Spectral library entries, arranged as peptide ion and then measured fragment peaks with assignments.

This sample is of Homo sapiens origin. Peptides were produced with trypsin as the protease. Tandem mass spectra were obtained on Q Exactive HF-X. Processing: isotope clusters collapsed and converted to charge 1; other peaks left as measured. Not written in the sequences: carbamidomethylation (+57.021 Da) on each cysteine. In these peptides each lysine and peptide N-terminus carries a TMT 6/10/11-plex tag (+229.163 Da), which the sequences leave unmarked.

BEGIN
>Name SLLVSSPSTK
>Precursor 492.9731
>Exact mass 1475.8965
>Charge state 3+
m/e	rel. int.	Ion
101.071	3.7
102.055	13.0
110.071	32.0
120.081	9.2
136.076	60.1
141.102	4.5
157.097	13.3	int SP-CO
158.093	6.2
167.082	4.0	int SP-H2O
169.098	4.7
175.119	25.9
176.160	4.0
185.092	11.1	int SP
208.108	5.0
210.025	4.5
213.692	12.7
230.170	82.4	intact tag
244.093	4.5
248.181	5.3
265.119	5.3
271.177	6.9
288.203	21.4
300.209	5.5
308.705	3.8
313.198	6.2
315.260	3.7
317.202	12.5	b1
329.239	4.0
330.270	6.0
342.214	4.4
343.254	9.0
359.239	12.8
368.208	4.3
376.276	62.5	y1
386.260	28.8
402.291	8.1	a2
430.287	60.9	b2
471.349	29.3
472.325	21.2
475.344	3.7
477.324	41.2	y2
487.309	4.2
489.359	5.4
515.376	11.9	a3
528.335	7.8
543.371	100.0	b3
549.325	3.9
564.356	64.7	y3
574.339	8.8
582.418	4.7
583.357	4.4
601.367	10.5
612.347	4.5
634.414	4.9
642.440	35.7	b4
661.409	62.8	y4
698.391	14.5
711.462	25.0	b5-H2O
715.410	17.3
729.472	15.8	b5
798.494	6.8	b6-H2O
844.453	7.5
969.613	7.7
1425.944	7.6
END
Match probability: 99%